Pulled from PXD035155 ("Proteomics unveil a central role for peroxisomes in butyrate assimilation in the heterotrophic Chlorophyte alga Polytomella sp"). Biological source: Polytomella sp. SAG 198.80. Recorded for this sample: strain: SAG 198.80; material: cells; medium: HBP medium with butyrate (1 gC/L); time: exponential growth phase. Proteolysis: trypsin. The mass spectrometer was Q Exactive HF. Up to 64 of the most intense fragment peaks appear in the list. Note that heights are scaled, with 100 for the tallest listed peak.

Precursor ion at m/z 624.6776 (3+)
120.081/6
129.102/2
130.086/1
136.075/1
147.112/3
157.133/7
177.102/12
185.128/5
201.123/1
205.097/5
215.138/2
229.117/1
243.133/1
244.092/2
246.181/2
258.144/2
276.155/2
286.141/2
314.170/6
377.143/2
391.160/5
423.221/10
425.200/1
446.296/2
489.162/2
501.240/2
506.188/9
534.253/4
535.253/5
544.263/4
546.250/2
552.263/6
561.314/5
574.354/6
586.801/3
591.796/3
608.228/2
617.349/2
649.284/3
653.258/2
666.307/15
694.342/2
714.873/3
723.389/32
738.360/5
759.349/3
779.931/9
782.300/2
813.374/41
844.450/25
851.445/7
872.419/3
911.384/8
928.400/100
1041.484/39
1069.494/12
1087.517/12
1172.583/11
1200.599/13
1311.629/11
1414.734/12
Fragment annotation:
m/z 120.08: immonium F
m/z 129.10: y1-H2O
m/z 130.09: y1-NH3
m/z 147.11: y1
m/z 157.13: a2
m/z 185.13: b2
m/z 215.14: y4-NH3^2+
m/z 246.18: y2
m/z 314.17: b3
m/z 391.16: internal FEN
m/z 446.30: y4
m/z 574.35: y6
m/z 617.35: y11^2+
m/z 714.87: y13-NH3^2+
m/z 723.39: y13^2+
m/z 779.93: y14^2+
m/z 844.45: y15^2+
Candidate: AIELPDRFENIGASLVK
Confidence: 0.99
Precursor mass error: -2.3 ppm
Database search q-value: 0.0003
Protein match: Uncharacterized protein (PPAR00522_LOCUS16354, A0A7S0V829)
Measured neutral mass: 1871.011 Da
Order not fixed by the main ion series: A1-I2, P5-D6, R7-I11, G12-A13, S14-L15